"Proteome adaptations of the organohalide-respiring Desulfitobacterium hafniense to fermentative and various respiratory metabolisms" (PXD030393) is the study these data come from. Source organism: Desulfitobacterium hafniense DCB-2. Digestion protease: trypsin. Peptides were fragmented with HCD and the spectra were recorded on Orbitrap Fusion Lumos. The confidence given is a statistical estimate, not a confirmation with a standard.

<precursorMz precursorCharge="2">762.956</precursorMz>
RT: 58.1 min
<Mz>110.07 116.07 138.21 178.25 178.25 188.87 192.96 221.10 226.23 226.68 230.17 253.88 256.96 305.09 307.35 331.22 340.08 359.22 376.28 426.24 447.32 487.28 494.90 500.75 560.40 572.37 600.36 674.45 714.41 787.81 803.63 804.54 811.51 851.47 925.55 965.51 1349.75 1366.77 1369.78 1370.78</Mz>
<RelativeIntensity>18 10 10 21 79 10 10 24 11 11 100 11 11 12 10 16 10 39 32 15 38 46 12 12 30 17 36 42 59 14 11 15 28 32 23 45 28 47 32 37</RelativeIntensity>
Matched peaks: 376.28 [y1 +K[+229.1629]] | 447.32 [y2 +A] | 560.40 [y3 +I] | 674.45 [y4 +N] | 811.51 [y5 +H] | 925.55 [y6 +N] | 359.22 [b1 +[+229.1629]-E] | 487.28 [b2 +Q] | 600.36 [b3 +L] | 714.41 [b4 +N] | 851.47 [b5 +H] | 426.24 [b5²⁺] | 965.51 [b6 +N] | 331.22 [a1] | 572.37 [a3] | 110.07 [imm(H)] | 230.17 [cleaved tag]
Possible peptides:
1. [+229.1629]-EQLNHNIAK[+229.1629]	near certain, 99%
PTMs: a TMT 6/10/11-plex tag on the N-terminus and a TMT 6/10/11-plex tag on K9
Matched intensity: 58%
Backbone bonds with an ion: 8 of 8
Protein match: DNA-binding ferritin-like protein (Dps family) (Dhaf_1681, B8FPR3)
Protein positions: 103-111
Taxon: Desulfitobacterium hafniense
Observed mass: 1523.897 Da
Order taken from the database: none